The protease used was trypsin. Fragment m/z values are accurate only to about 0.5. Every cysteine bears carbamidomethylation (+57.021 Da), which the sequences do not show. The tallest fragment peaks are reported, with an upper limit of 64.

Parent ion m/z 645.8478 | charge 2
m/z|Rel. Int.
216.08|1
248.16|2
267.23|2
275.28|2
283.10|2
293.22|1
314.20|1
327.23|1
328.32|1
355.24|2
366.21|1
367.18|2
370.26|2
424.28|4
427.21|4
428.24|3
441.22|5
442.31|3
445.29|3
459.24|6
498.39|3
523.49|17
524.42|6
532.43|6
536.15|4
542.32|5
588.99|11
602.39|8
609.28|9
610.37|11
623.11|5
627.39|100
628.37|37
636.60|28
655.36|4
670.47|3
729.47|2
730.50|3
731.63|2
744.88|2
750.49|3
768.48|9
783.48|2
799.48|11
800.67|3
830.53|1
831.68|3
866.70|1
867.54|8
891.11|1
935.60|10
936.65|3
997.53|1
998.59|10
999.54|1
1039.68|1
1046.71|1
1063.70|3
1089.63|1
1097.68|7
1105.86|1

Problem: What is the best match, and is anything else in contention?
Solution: GK[Label:13C(6)15N(2)]VMVICENPK[Label:13C(6)15N(2)] [almost certain]

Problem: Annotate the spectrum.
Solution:
636.60  b6+
523.49  b5+
998.59  y8+
768.48  y6+
867.54  y7+
1097.68  y9+
524.42  b5+ isotope
655.36  y5+
424.28  b4+
750.49  y6-H2O+
999.54  y8+ isotope

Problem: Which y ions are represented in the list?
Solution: y5, y6, y7, y8 and y9.

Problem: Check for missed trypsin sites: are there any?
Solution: No missed sites.

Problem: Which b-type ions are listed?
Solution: b4, b5 and b6.

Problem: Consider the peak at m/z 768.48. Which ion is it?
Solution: m/z 768.48 represents y6+, namely the last 6 residues (ICENPK), charge 1+.